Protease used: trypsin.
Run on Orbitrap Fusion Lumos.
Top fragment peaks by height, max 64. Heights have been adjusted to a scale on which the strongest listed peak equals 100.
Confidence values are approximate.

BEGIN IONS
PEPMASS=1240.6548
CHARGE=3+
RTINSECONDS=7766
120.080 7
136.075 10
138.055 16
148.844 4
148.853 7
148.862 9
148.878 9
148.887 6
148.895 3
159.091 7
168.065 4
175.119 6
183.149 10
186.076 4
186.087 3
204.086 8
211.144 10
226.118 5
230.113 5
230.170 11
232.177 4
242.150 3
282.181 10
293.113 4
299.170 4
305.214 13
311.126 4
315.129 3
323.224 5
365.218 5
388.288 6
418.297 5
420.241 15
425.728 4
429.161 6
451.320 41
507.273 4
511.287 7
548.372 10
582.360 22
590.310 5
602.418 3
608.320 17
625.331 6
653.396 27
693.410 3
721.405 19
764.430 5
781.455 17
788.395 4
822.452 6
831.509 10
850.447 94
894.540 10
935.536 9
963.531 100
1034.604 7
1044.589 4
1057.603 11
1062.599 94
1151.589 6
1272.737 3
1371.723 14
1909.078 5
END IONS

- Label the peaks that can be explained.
  451.320 -> y1, 582.360 -> y2, 653.396 -> y3, 781.455 -> y4, 894.540 -> y5, 1057.603 -> y6, 1371.723 -> y9, 420.241 -> b1, 507.273 -> b2, 608.320 -> b3, 721.405 -> b4, 850.447 -> b5, 963.531 -> b6, 1062.599 -> b7, 1272.737 -> b9, 764.430 -> y4-NH3, 590.310 -> b3-H2O, 1044.589 -> b7-H2O, 693.410 -> a4, 822.452 -> a5, 935.536 -> a6, 1034.604 -> a7, 183.149 -> internal PI-CO, 186.087 -> internal GQ, 211.144 -> internal PI, 230.113 -> internal TQ, 242.150 -> internal LQ, 282.181 -> internal PIA, 293.113 -> internal YE, 299.170 -> internal LGQ, 315.129 -> internal GQE, 511.287 -> internal PIATQ, 625.331 -> internal PIATQN, 136.075 -> Y immonium, 159.091 -> W immonium, 305.214 -> cleaved tag

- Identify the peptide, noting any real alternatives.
  (+304.21)-DSTLELVPIATQNYEAWLGQEYLQAMK(+304.21)
Certainty: 99%

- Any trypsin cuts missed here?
  Missed cleavages: none.

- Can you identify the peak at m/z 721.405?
  The ion observed at m/z 721.405 is b4. It represents the first 4 residues (DSTL), charge 1+.